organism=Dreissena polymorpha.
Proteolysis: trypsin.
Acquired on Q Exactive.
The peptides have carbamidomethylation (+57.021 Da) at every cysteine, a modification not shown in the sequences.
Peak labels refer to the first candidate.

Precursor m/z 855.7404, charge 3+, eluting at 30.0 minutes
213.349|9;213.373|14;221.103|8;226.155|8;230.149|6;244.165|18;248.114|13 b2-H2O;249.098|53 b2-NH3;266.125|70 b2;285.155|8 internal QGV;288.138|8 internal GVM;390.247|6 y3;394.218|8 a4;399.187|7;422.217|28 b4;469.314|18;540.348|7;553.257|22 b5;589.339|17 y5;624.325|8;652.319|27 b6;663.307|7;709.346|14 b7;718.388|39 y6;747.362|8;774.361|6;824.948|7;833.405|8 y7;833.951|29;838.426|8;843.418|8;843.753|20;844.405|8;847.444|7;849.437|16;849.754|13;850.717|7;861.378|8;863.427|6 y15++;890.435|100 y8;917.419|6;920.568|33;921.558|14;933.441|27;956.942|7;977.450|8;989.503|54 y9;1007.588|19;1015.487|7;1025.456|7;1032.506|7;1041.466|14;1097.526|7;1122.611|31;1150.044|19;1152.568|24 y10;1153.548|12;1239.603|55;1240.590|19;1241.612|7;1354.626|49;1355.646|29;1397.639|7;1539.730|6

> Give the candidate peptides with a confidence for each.
  HQGVMVGMGLKDCYVGDEAQSKR (0.99)

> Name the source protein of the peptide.
Actin (DPMN_090914, A0A9D4L0N4), residues 41 to 63.

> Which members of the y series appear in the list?
y3, y5, y6, y7, y8, y9, y10 and y15.